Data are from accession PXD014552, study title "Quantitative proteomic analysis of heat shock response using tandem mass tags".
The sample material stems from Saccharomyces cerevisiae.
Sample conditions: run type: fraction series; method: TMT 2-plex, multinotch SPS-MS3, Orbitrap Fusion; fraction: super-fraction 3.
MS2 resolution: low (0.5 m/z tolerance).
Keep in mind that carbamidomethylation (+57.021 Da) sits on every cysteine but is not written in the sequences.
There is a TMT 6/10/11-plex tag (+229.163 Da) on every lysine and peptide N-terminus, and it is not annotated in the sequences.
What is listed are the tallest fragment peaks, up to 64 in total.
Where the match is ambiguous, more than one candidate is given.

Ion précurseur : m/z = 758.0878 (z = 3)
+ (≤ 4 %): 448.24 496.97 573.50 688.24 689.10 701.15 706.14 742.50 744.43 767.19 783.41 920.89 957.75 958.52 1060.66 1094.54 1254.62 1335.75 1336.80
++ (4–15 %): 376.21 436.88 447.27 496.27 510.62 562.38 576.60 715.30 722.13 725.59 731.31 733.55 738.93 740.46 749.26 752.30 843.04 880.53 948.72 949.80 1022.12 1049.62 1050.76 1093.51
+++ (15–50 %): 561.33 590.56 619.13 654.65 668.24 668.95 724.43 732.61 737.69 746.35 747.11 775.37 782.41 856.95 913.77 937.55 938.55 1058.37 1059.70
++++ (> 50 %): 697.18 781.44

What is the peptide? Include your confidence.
{"KGNNFCGVGVGYNAK": "very high"}

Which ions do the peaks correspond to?
376.21 y1; 447.27 y2; 561.33 y3; 724.43 y4; 781.44 y5; 880.53 y6; 937.55 y7; 1093.51 y9; 436.88 b4++; 590.56 b6++; 619.13 b7++; 1335.75 b8; 668.24 b8++; 697.18 b9++; 746.35 b10++; 775.37 b11++; 856.95 b12++; 913.77 b13++; 740.46 b3-H2O; 510.62 b5++ or y8-NH3++; 448.24 y2 isotope; 562.38 y3 isotope; 725.59 y4 isotope; 782.41 y5 isotope; 938.55 y7 isotope; 1094.54 y9 isotope; 1336.80 b8 isotope

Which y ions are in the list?
y1, y2, y3, y4, y5, y6, y7 and y9.